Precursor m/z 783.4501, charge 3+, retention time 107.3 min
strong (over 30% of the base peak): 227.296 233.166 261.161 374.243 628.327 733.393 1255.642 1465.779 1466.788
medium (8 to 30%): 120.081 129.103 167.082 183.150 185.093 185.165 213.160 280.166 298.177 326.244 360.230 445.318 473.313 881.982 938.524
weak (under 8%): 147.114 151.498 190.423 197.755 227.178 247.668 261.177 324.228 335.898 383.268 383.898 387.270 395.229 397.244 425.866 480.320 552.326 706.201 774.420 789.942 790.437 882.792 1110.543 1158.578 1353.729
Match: IFIVLPSLPLPQQQHFTLEK
Reliability: 99%
Calculated monoisotopic mass: 2347.3304 Da; Mass error: -0.8 ppm; Bonds covered: 10 of 19; Precursor neutral mass: 2347.328 Da; Order not shown by the fragments: I1-F2, P6-S7, P9-L10, H15-E19
Fragment annotation: 120.08 immonium F; 129.10 y1-H2O; 147.11 y1; 167.08 PS-H2O internal; 185.09 PS internal; 185.17 IV-CO internal; 213.16 IV internal; 233.17 a2; 261.16 b2; 280.17 LPS-H2O internal; 298.18 LPS internal; 324.23 LPL internal; 326.24 IVL internal; 360.23 FIV internal; 374.24 b3; 395.23 PSLP internal; 397.24 VLPS internal; 445.32 a4; 473.31 b4; 628.33 y10++; 733.39 y12++; 774.42 y6; 789.94 y13++; 790.44 y13++ isotope; 881.98 y15++; 938.52 y16++; 1158.58 y9; 1255.64 y10; 1465.78 y12; 1466.79 y12 isotope

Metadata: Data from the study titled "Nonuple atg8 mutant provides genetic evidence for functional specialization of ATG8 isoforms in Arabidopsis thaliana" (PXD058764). The origin of the sample is Arabidopsis thaliana. Conditions of this sample: strain: Col-0; material: seedlings, 7-day-old; extract: streptavidin pull-down of biotinylated proteins, on-bead trypsin digest. The digesting enzyme was trypsin. Fragmentation by HCD; spectra measured on Orbitrap Exploris 480.